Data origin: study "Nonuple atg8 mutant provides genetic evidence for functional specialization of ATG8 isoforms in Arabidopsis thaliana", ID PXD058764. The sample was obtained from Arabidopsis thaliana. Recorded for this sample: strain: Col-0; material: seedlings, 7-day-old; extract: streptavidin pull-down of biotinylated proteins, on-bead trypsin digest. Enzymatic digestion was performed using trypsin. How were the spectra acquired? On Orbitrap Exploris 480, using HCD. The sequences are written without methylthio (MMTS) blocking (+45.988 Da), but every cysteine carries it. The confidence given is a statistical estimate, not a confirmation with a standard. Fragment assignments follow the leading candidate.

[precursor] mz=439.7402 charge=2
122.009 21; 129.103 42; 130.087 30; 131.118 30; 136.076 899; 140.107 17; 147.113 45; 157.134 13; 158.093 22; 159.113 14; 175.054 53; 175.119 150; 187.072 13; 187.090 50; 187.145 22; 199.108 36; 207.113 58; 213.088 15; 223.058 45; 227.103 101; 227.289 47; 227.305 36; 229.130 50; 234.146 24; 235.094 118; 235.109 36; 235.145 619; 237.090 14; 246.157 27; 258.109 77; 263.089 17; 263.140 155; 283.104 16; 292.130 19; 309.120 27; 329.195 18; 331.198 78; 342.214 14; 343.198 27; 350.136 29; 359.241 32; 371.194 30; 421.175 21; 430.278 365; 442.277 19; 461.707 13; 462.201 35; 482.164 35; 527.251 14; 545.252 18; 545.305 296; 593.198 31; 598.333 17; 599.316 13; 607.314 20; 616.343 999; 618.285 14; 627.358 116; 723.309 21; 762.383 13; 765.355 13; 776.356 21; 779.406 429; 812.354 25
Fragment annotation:
m/z 136.08: Imm-Y
m/z 158.09: y1-NH3
m/z 175.12: y1
m/z 187.07: int. AD
m/z 207.11: int. YA-CO
m/z 229.13: y2-NH3
m/z 235.11: int. YA
m/z 235.15: a2
m/z 246.16: y2
m/z 258.11: int. ADA
m/z 263.14: b2
m/z 342.21: y3-NH3
m/z 350.14: int. YAD
m/z 359.24: y3
m/z 371.19: int. ADAI
m/z 421.18: int. YADA
m/z 430.28: y4
m/z 545.31: y5
m/z 598.33: y6-H2O
m/z 599.32: y6-NH3
m/z 616.34: y6
m/z 762.38: y7-NH3
m/z 779.41: y7
Suggested sequence: VYADAIAR
Match probability: 99%
Modifications: none; Intensity explained: 76%; Bond coverage: 7 of 7; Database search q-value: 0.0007; Residues the ladder does not order: none